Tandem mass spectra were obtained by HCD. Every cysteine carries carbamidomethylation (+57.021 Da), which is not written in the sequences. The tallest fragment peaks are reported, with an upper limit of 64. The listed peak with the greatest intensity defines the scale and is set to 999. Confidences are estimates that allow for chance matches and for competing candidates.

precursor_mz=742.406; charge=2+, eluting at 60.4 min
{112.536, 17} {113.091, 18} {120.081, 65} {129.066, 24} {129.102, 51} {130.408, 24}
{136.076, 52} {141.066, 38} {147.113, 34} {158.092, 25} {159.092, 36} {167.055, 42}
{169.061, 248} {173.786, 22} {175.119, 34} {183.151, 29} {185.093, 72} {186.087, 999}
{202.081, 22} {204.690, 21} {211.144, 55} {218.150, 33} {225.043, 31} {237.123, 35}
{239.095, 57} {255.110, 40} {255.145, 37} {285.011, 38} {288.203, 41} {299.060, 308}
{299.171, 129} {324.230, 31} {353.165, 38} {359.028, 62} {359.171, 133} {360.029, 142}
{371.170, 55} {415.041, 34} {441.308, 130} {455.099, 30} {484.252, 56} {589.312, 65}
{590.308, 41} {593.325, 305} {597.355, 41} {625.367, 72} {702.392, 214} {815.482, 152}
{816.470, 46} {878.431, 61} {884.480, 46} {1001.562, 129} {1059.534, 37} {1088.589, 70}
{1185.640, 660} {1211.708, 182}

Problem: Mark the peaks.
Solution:
147.113	y_1+
218.150	y_2+
589.312	y_5+
702.392	y_6+
815.482	y_7+
1001.562	y_8+
1088.589	y_9+
1185.640	y_10+
593.325	y_10++
186.087	b_2+
299.171	b_3+
129.102	y_1-H2O+
169.061	b_2-NH3+
158.092	a_2+
183.151	internal-IP-CO
185.093	internal-PS
211.144	internal-IP
371.170	internal-PSW
484.252	internal-IPSW
159.092	immonium W

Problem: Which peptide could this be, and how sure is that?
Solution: GQIPSWLINWAAK
How sure: 99%

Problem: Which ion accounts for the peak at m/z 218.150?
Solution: The ion observed at m/z 218.150 is y_2+. It represents the last 2 residues (AK), charge 1+.

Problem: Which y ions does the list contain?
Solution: y1, y2, y5, y6, y7, y8, y9 and y10.